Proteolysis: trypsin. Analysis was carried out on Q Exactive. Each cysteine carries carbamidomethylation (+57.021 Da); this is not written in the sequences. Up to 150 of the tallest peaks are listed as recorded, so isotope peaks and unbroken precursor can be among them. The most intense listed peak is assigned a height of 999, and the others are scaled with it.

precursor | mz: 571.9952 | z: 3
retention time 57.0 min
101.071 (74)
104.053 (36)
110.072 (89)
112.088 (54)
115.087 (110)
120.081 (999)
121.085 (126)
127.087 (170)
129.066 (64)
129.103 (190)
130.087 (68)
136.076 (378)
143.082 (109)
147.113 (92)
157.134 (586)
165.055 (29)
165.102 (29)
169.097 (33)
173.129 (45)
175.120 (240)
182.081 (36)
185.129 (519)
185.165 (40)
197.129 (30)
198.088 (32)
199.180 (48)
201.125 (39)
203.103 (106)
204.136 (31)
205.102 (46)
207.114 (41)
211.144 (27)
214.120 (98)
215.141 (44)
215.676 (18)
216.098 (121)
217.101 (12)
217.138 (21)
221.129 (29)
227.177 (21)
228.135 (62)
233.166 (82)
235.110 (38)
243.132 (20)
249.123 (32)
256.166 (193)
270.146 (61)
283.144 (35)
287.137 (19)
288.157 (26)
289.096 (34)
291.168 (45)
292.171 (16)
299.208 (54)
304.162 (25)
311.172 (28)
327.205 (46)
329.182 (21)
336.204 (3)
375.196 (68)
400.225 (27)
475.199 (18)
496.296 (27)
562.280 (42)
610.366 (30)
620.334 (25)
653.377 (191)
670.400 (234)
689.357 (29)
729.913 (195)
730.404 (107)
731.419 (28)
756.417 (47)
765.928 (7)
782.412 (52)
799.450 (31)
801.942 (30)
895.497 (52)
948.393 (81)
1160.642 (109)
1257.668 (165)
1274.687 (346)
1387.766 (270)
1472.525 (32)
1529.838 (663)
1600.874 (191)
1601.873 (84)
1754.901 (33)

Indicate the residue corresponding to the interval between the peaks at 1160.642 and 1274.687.
Observed 114.045, residue mass 114.043, matched to asparagine (N).

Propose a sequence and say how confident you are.
LAAAINTFLEPIRER, confident

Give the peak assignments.
112.088 -> imm(R-NH3); 115.087 -> int AA-CO; 120.081 -> imm(F); 121.085 -> imm(F) isotope; 143.082 -> int AA; 157.134 -> a2; 175.120 -> y1; 185.129 -> b2; 198.088 -> int NT-H2O; 211.144 -> int PI; 214.120 -> int AAA; 216.098 -> int NT; 217.101 -> int NT isotope; 221.129 -> int TF-CO; 228.135 -> int IN; 249.123 -> int TF; 256.166 -> b3; 287.137 -> y2-NH3; 299.208 -> a4; 304.162 -> y2; 311.172 -> int INT-H2O; 327.205 -> b4; 329.182 -> int INT; 400.225 -> y6²⁺; 653.377 -> y5-NH3; 670.400 -> y5; 729.913 -> y12²⁺; 756.417 -> y13-H2O²⁺; 782.412 -> y6-NH3; 799.450 -> y6; 895.497 -> y7-NH3; 1160.642 -> y9; 1257.668 -> y10-NH3; 1274.687 -> y10; 1387.766 -> y11; 1529.838 -> y13; 1600.874 -> y14; 1601.873 -> y14 isotope

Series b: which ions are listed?
b2, b3 and b4.

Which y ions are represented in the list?
y1, y2, y5, y6, y9, y10, y11, y12, y13 and y14.

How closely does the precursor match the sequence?
m/z calculated: 571.9931. Resulting error: +3.7 ppm.

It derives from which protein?
Tryptophan--tRNA ligase (trpS, A0AA87NTC5, Treponema medium), residues 277 to 291.